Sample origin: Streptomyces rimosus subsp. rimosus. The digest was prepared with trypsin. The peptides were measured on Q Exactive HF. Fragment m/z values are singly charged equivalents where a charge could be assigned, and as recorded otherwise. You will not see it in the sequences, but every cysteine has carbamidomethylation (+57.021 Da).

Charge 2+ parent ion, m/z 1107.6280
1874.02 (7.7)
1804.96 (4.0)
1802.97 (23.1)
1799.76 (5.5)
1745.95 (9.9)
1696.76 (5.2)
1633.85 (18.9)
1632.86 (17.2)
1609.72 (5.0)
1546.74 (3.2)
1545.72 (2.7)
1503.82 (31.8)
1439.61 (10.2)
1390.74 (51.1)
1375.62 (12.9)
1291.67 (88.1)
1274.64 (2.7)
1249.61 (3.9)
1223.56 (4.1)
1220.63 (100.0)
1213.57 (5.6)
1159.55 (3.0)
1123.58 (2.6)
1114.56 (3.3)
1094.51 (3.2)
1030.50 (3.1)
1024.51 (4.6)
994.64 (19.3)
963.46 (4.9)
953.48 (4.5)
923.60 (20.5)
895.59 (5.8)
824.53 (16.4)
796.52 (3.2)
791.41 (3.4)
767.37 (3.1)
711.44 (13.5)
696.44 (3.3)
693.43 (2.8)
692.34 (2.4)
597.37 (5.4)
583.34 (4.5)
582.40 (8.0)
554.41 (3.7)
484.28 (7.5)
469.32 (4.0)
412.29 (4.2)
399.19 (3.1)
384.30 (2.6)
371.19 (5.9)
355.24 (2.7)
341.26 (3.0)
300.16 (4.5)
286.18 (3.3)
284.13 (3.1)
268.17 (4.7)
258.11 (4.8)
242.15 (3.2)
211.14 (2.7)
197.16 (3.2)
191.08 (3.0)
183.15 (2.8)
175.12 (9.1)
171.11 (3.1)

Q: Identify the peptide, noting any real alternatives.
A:
1) KVLAGLELVAPVASVTNEFTR (secure)

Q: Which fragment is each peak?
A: [(175.12, "y1"), (767.37, "y6"), (953.48, "y8"), (1024.51, "y9"), (1123.58, "y10"), (1220.63, "y11"), (1291.67, "y12"), (1390.74, "y13"), (1503.82, "y14"), (1632.86, "y15"), (1745.95, "y16"), (1802.97, "y17"), (1874.02, "y18"), (341.26, "b3"), (412.29, "b4"), (469.32, "b5"), (582.40, "b6"), (711.44, "b7"), (824.53, "b8"), (923.60, "b9"), (994.64, "b10"), (1274.64, "y12-NH3"), (211.14, "b2-NH3"), (693.43, "b7-H2O"), (384.30, "a4"), (554.41, "a6"), (171.11, "int. GL"), (242.15, "int. LAG"), (268.17, "int. VAP"), (300.16, "int. GLE"), (355.24, "int. LAGL"), (371.19, "int. AGLE"), (1633.85, "y15 iso1")]

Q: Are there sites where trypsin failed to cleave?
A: 1 (after K1).

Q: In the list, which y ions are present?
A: y1, y6, y8, y9, y10, y11, y12, y13, y14, y15, y16, y17 and y18.